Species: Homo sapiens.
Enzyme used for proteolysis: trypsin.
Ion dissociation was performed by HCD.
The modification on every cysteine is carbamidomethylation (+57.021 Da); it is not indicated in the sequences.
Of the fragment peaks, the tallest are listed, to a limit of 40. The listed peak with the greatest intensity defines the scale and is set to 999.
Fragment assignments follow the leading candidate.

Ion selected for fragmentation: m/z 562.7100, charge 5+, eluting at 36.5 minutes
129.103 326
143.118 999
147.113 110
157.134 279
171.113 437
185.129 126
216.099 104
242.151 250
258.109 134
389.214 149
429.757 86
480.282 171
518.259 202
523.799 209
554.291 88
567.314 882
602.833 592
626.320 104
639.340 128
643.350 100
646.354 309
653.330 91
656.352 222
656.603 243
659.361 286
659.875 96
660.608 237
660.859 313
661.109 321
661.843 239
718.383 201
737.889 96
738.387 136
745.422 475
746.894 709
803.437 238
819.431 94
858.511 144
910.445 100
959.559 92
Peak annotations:
147.113 → y1 +K
389.214 → y4 +GAN
518.259 → y5 +E
646.354 → y6 +K
745.422 → y7 +V
858.511 → y8 +I
429.757 → y8(2+)
959.559 → y9 +T
480.282 → y9(2+)
523.799 → y10(2+) +S
567.314 → y11(2+) +S
602.833 → y12(2+) +A
171.113 → b2 +GL
242.151 → b3 +A
746.894 → b14(2+)
803.437 → b15(2+) +L
129.103 → y1-18
737.889 → b14-18(2+)
738.387 → b14-17(2+)
143.118 → a2
157.134 → LA-28 internal
185.129 → LA internal
216.099 → TN internal
258.109 → EGA internal
Ranked matches:
1. GLALDGKLKHEDTNLASSTIVKEGANK - firm
PTMs: none | Calculated monoisotopic mass: 2808.4981 Da | Explained intensity: 72% | Protein match: Beta-arrestin-2 (ARRB2, P32121) | Protein's organism: Homo sapiens